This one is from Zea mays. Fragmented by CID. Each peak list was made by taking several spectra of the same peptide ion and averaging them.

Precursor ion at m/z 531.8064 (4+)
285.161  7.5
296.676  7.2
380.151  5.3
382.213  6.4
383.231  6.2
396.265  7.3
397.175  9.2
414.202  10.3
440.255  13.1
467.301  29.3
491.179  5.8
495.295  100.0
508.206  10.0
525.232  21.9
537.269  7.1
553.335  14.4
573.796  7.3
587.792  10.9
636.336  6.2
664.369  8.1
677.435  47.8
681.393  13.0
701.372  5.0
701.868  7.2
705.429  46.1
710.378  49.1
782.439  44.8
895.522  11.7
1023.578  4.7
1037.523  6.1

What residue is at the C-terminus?
The residue is lysine (K).

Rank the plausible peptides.
1. AGRPIPIPGAGNQITQLGHVK, probability 0.99

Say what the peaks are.
b5 (495.30); y14^2 (710.38); a7 (677.44); b7 (705.43); y7 (782.44); a5 (467.30); internal PGAGNQ (525.23); y5 (553.34); y4 (440.26); y6 (681.39); y8 (895.52); internal PGAGN (397.18); y6-17 (664.37); b3 (285.16); y14-17^2 (701.87); b6^2 (296.68); b4 (382.21); y3 (383.23); y14-18^2 (701.37); y9 (1023.58)

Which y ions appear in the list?
y3, y4, y5, y6, y7, y8, y9 and y14.

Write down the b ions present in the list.
b3, b4, b5, b6 and b7.